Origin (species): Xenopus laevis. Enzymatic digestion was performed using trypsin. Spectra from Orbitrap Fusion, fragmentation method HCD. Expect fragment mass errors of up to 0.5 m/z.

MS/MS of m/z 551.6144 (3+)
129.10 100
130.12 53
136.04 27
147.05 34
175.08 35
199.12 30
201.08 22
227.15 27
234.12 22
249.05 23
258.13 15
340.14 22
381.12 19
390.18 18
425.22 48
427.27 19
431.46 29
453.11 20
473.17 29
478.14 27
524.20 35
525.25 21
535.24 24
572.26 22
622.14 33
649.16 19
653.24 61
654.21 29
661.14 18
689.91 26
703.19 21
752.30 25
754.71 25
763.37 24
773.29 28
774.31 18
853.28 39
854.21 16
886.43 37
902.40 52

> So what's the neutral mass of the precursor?
1651.821 Da, found by subtracting 1.00728 from the m/z and multiplying the difference by 3.

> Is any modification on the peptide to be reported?
Modifications to report: none.

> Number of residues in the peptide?
Its length is 15 residues.

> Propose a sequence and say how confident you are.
{"LPEYTVAQESGPPHK": "secure"}

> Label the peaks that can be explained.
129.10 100 y1-H2O+
130.12 53 unassigned
136.04 27 Imm-Y
147.05 34 y1+
175.08 35 unassigned
199.12 30 unassigned
201.08 22 unassigned
227.15 27 unassigned
234.12 22 unassigned
249.05 23 unassigned
258.13 15 unassigned
340.14 22 b3+
381.12 19 y3+
390.18 18 unassigned
425.22 48 unassigned
427.27 19 unassigned
431.46 29 unassigned
453.11 20 unassigned
473.17 29 unassigned
478.14 27 y4+
524.20 35 unassigned
525.25 21 unassigned
535.24 24 y5+
572.26 22 unassigned
622.14 33 y6+
649.16 19 unassigned
653.24 61 unassigned
654.21 29 unassigned
661.14 18 unassigned
689.91 26 unassigned
703.19 21 b6+
752.30 25 unassigned
754.71 25 unassigned
763.37 24 unassigned
773.29 28 unassigned
774.31 18 unassigned
853.28 39 unassigned
854.21 16 unassigned
886.43 37 unassigned
902.40 52 b8+

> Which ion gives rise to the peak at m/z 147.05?
The ion at m/z 147.05 is y1+, corresponding to the last residue (K), charge 1+.